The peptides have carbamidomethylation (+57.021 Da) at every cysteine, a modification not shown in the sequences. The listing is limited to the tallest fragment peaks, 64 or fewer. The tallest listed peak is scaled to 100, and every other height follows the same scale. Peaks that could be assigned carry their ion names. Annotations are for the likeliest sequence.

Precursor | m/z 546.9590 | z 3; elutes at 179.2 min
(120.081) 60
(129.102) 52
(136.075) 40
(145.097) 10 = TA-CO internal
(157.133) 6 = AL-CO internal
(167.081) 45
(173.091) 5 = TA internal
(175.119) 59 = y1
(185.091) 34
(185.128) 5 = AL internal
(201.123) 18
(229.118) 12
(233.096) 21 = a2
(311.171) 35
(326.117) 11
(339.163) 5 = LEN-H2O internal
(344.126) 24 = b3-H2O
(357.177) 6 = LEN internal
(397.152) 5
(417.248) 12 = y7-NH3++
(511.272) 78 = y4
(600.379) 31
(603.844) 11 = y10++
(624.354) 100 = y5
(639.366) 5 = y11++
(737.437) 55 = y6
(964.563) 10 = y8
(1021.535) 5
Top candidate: EMTALENLLIAQHR
Confidence: near certain
Mods: none; Chemical formula: C70H119N21O22S; Monoisotopic mass: 1637.8559 Da; Mass error: -0.5 ppm; Backbone bonds with an ion: 7 of 13; Measured neutral mass: 1637.855 Da; Stretches of unproven order: E1-T3, L5-E6, N7-L8, A11-H13

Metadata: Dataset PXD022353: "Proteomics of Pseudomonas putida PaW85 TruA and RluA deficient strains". Species: Pseudomonas putida KT2440. Recorded for this sample: strain: PaW85 (KT2440 isogenic); material: whole cells; genotype: wild type; medium: M9 glucose + casamino acids; time: mid-log phase. The protein sample was treated with trypsin for digestion. Run on LTQ Orbitrap XL.